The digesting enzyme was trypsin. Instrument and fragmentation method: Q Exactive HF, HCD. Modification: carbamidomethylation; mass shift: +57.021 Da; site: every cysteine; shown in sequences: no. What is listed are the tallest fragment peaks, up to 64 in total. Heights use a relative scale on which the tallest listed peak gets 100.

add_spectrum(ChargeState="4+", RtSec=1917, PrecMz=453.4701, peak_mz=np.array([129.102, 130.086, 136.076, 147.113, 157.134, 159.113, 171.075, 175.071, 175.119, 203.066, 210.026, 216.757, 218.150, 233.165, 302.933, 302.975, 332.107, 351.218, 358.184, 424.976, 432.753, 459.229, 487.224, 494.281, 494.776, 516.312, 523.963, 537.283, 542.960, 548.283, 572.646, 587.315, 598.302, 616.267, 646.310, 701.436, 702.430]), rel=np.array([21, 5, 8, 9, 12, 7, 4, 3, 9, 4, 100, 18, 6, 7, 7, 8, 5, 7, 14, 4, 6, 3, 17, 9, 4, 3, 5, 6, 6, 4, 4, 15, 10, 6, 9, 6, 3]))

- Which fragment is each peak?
  m/z 147.113: y1 +K
m/z 218.150: y2 +A
m/z 159.113: y3²⁺ +V
m/z 516.312: y5 +AQ
m/z 701.436: y7 +GK
m/z 351.218: y7²⁺
m/z 432.753: y8²⁺ +Y
m/z 598.302: y11²⁺ +TDD
m/z 358.184: b3 +RSN
m/z 487.224: b4 +E
m/z 616.267: b5 +E
m/z 129.102: y1-H2O
m/z 130.086: y1-NH3
m/z 459.229: a4
m/z 332.107: internal TDD
m/z 136.076: imm Y

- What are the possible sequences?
  RSNEETDDYGKAQVAK, probability 0.99

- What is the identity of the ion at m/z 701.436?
  m/z 701.436: y7, the last 7 residues (GKAQVAK), charge 1+.